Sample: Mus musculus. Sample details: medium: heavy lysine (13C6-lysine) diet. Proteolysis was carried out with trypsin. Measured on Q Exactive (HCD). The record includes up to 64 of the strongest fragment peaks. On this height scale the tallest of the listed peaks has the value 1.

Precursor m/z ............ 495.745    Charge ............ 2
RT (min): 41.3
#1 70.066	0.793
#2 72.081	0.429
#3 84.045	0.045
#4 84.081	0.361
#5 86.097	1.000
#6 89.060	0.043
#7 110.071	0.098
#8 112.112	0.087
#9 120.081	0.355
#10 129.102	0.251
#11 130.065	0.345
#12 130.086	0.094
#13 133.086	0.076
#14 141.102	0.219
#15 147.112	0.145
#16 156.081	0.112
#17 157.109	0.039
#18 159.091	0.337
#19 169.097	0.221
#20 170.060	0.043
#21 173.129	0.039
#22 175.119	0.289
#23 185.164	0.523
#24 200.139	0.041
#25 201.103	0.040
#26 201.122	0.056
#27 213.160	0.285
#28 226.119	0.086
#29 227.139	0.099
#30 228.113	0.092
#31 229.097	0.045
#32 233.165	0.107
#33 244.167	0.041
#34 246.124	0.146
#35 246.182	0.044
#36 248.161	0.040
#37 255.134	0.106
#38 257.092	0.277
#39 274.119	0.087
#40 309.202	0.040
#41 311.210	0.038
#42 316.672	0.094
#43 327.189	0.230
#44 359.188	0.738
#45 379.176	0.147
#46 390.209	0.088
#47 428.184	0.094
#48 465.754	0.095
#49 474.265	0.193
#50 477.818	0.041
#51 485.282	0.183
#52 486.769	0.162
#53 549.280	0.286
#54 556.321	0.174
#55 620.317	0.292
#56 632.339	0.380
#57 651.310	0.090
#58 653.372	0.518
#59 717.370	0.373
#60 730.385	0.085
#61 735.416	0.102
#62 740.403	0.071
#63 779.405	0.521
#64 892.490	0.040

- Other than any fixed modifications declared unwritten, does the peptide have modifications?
  Yes, the peptide has oxidation on M8.

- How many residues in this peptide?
  The peptide is 9 residues long.

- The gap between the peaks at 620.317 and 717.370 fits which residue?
  Measured gap 97.053 versus residue mass 97.053: a match to proline (P).

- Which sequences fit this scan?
  WSPAGIGM[Oxidation]R
Confidence: secure, 99%
Could also be: none close

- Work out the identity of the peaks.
  70.066 -> Imm-P, 86.097 -> Imm-L/I, 157.109 -> y1-H2O, 159.091 -> Imm-W, 175.119 -> y1, 226.119 -> internal-PAG, 246.124 -> a2, 274.119 -> b2, 327.189 -> y7-CH4SO++, 359.188 -> y7++, 379.176 -> y3, 485.282 -> y5-CH4SO, 549.280 -> y5, 556.321 -> y6-CH4SO, 620.317 -> y6, 653.372 -> y7-CH4SO, 717.370 -> y7, 740.403 -> y8-CH4SO